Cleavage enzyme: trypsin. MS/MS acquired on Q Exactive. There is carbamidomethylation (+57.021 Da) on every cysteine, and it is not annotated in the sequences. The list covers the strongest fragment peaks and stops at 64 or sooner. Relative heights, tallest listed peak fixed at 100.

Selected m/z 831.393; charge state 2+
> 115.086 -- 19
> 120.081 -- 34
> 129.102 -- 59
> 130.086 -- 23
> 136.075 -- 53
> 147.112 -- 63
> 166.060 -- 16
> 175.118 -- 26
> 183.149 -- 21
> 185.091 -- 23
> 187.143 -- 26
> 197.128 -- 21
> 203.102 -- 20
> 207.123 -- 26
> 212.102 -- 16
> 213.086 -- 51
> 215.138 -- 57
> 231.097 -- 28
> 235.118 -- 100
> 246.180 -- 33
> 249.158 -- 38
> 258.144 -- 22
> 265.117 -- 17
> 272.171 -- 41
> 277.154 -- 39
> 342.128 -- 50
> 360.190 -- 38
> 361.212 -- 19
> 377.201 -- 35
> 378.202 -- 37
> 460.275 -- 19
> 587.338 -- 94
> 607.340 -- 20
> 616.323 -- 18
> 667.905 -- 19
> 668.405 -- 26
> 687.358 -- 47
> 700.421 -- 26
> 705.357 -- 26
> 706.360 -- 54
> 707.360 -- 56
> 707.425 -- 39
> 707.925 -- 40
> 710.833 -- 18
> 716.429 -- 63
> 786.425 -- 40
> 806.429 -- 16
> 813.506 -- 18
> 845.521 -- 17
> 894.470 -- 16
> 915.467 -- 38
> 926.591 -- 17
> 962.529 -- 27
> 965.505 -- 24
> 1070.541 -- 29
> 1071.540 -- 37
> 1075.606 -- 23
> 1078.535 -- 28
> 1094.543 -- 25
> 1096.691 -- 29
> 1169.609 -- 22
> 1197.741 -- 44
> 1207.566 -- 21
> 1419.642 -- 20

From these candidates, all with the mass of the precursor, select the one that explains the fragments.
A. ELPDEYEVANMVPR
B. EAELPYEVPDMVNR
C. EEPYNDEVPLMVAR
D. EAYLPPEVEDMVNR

The answer is A. Matched b and y ions by option: 9 for A, 1 for B, 1 for C and 1 for D.

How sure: almost certain, 99%
Fragment ions: y1 +R 175.12, y2 +P 272.17, y5 +NMV 616.32, y6 +A 687.36, y7 +V 786.43, y8 +E 915.47, y9 +Y 1078.54, y10 +E 1207.57, y12 +PD 1419.64, a2 215.14, immonium Y 136.08